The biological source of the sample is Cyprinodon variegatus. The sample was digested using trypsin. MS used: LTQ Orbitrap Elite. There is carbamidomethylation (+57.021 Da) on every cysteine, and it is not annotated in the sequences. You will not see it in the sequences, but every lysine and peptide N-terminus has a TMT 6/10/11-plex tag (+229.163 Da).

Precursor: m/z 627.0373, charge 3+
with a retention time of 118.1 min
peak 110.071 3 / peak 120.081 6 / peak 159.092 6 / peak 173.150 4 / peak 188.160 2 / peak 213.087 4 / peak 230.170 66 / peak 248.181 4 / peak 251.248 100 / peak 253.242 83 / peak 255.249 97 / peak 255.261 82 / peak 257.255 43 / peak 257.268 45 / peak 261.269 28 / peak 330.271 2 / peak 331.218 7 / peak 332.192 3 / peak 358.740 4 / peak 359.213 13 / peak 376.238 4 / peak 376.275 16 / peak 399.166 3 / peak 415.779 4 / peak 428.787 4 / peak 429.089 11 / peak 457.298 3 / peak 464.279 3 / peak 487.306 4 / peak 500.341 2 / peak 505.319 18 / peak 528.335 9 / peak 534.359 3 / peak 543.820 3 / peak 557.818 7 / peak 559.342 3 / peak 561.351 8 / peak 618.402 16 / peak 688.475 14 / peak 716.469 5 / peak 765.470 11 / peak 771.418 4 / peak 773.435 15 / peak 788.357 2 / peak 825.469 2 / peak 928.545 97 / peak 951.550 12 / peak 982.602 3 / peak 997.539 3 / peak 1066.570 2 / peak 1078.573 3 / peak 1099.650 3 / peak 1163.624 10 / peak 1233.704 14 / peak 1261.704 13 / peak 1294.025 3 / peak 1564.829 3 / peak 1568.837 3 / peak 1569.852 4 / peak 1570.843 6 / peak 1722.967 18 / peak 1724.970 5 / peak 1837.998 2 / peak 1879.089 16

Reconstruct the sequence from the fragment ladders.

The precursor at m/z 627.0373 with charge 3+ has a neutral mass of 1878.090 Da.

y fragments, read from the C-terminus, starting with one water and one proton (19.018):
y1 376.275: +357.257 = K(+229.16)
y2 505.319: +129.044 = E
y3 618.402: +113.083 = L/I
y4 765.470: +147.068 = F
y5 951.550: +186.080 = W
y6 1066.570: +115.020 = D
y7 1163.624: +97.054 = P
Step from the last y ion to MH+: 715.47 = a gap (could be E + K(+229.16), after taking off the terminal +229.16, in either order)

b ions in order from the N-terminus, measured from a proton (1.007):
b1 359.213: +358.206 = E with the terminal +229.16
b2 716.469: +357.256 = K(+229.16)
b4 928.545: +212.076 = a gap (could be D + P, in either order)
b6 1261.704: +333.159 = a gap (could be F + W, in either order)
Delta mass, final b ion to full peptide (MH+ minus water): 599.38 = a gap that this step does not resolve

Assigned peptide EKPDWFLEK, theoretical mass 1878.086 Da. Telling L from I takes more than these masses.

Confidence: confident
Peak labels: Imm-F (120.081), Imm-W (159.092), cleaved tag (230.170), a1 (331.218), b2++ (358.740), b1 (359.213), y1 (376.275), internal PDW (399.166), y2-H2O (487.306), y2 (505.319), b5++ (557.818), y3 (618.402), a2 (688.475), b2 (716.469), y4 (765.470), internal PDWFLE (788.357), b4 (928.545), y5 (951.550), y6 (1066.570), y7 (1163.624), a6 (1233.704), b6 (1261.704), parent (1879.089)